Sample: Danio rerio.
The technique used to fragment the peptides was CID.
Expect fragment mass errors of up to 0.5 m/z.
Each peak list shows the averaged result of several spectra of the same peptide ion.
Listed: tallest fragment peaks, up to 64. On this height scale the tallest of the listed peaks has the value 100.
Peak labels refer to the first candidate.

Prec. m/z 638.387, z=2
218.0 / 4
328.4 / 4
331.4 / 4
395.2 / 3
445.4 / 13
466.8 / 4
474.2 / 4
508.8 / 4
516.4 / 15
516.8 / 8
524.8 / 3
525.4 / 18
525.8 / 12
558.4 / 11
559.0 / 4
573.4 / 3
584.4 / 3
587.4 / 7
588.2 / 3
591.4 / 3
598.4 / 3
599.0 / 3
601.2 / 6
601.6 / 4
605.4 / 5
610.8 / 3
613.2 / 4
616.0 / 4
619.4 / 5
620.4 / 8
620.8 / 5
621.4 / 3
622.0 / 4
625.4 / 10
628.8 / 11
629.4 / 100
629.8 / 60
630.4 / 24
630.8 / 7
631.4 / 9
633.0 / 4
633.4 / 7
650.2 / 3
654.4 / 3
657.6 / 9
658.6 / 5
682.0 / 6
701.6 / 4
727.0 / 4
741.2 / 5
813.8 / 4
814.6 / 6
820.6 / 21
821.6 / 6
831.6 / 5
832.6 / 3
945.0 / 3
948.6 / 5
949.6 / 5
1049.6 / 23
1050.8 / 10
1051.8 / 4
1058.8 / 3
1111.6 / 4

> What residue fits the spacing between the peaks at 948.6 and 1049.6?
That is a gap of 101.0, so it matches threonine (T) (residue mass 101.0).

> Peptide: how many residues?
Residues: 11.

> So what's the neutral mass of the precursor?
Result 1274.759 Da; calc: (m/z − 1.00728) × 2.

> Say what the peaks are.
{"629.4": "precursor-18(2+)", "1049.6": "y9", "820.6": "y7", "525.4": "y9(2+)", "516.4": "y9-18(2+)", "445.4": "y4", "558.4": "y5", "657.6": "y6", "814.6": "b7-17", "821.6": "y7 iso1", "948.6": "y8", "658.6": "y6 iso1", "619.4": "b5", "831.6": "b7", "328.4": "b3", "331.4": "y3", "1058.8": "b9", "832.6": "b7 iso1", "591.4": "a5"}

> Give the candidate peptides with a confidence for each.
LLTQYVLNLAK [99%]